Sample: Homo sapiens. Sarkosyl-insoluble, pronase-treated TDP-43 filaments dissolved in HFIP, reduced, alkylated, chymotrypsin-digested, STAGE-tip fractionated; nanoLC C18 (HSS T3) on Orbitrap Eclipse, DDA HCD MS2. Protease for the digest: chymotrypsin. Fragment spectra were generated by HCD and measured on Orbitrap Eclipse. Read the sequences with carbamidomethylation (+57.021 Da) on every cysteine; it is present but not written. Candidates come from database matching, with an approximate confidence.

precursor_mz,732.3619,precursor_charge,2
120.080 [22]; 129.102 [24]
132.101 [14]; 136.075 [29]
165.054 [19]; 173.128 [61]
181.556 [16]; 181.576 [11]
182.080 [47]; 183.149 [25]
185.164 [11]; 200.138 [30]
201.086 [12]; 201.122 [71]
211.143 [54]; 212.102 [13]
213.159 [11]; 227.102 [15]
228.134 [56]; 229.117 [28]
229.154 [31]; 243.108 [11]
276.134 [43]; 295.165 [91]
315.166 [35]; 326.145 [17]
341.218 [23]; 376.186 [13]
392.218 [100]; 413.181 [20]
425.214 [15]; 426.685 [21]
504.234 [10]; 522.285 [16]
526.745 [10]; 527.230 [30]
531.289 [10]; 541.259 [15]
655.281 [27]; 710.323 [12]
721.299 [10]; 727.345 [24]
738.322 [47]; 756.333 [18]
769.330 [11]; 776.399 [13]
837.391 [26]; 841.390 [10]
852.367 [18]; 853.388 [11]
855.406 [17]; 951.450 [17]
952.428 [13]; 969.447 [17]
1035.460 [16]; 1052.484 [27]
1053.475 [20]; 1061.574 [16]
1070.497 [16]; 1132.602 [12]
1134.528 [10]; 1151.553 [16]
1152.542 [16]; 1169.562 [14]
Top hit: SLNPEWNQTVIY
Confidence in the match: 0.99
PTMs: none
Molecular formula: C67H98N16O21
Matched intensity: 41%
Bonds covered: 10 of 11
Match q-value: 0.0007
Protein match: Protein piccolo (PCLO, Q9Y6V0)
Protein positions: 4763-4774
Cleavage: one end was not made by the enzyme
Order not fixed by the main ion series: S1-L2
Annotated peaks: {"182.080": "y1", "295.165": "y2", "1052.484": "y8", "201.122": "b2", "315.166": "b3", "541.259": "b5", "727.345": "b6", "841.390": "b7", "969.447": "b8", "1070.497": "b9", "1169.562": "b10", "1035.460": "y8-NH3", "710.323": "b6-NH3", "951.450": "b8-H2O", "952.428": "b8-NH3", "1053.475": "b9-NH3", "1151.553": "b10-H2O", "1152.542": "b10-NH3", "173.128": "a2", "413.181": "int PEW", "655.281": "int PEWNQ", "756.333": "int PEWNQT", "136.075": "immonium Y"}